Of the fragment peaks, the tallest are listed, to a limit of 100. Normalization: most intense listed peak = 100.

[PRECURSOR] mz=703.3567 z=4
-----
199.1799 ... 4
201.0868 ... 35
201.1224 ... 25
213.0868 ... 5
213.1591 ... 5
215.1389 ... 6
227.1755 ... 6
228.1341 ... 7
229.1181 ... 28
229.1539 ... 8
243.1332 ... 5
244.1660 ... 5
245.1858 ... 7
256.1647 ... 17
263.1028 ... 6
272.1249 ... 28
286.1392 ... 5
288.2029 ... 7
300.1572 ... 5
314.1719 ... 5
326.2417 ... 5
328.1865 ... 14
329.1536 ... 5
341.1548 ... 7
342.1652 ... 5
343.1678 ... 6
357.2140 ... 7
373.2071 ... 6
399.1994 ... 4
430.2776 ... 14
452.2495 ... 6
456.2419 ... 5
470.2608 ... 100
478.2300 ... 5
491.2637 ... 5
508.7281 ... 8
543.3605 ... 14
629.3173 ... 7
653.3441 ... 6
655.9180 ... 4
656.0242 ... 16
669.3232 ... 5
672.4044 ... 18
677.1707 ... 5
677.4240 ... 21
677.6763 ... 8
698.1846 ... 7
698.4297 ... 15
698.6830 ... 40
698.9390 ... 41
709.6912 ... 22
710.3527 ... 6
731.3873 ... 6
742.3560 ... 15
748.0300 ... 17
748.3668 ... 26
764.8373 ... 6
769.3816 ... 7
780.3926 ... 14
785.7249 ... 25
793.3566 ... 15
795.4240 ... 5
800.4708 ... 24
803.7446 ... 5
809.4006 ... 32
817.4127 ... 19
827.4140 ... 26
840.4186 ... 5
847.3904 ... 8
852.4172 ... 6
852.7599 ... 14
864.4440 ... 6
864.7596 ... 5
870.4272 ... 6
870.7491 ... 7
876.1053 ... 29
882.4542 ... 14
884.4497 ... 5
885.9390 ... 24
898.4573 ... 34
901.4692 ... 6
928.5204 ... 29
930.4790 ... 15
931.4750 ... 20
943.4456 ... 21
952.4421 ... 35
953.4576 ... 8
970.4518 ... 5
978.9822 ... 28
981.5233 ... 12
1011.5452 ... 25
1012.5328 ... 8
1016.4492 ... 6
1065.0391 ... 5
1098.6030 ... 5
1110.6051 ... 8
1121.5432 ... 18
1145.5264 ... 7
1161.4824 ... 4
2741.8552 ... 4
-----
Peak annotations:
- y_2+ +LR, 288.2029
- y_4+ +AA, 430.2776
- y_5+ +L, 543.3605
- y_6+ +E, 672.4044
- y_7+ +Q, 800.4708
- y_8+ +Q, 928.5204
- y_15++, 817.4127
- y_16++ +H, 885.9390
- y_17++ +D, 943.4456
- y_17+++, 629.3173
- y_18++ +A, 978.9822
- y_20+++ +GI, 709.6912
- y_21++ +D, 1121.5432
- y_21+++, 748.0300
- y_22+++ +I, 785.7249
- y_23+++ +A, 809.4006
- y_24+++ +E, 852.4172
- y_25+++ +A, 876.1053
- b_3+ +ALA, 256.1647
- b_5+ +EA, 456.2419
- y_6-NH3++, 328.1865
- y_14-NH3++, 780.3926
- y_18-NH3++, 970.4518
- int. AEA, 272.1249
- int. IDG, 286.1392
- int. AID, 300.1572
- int. LAE, 314.1719
- int. AAQQ, 399.1994
- y_21+++ isotope, 748.3668
Leading candidate: ALAEAIDGIADHGDAAQQLQQELAALR, carrying a sodium ion in place of a proton (+21.982 Da) at an undetermined site, probability 90%
Protein: Axoneme-associated protein GASP-180 (GL50803_0013475, A0A644F9I4)
Species: Giardia intestinalis
Precursor neutral mass: 2809.398 Da

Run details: This sample is of Giardia lamblia ATCC 50803 origin. Sample conditions: material: trophozoite cells; medium: TYI-S-33; strain: WB-C6; genotype: parental, metronidazole sensitive. Protease for the digest: trypsin. Instrument: Q Exactive Plus (fragmentation by HCD).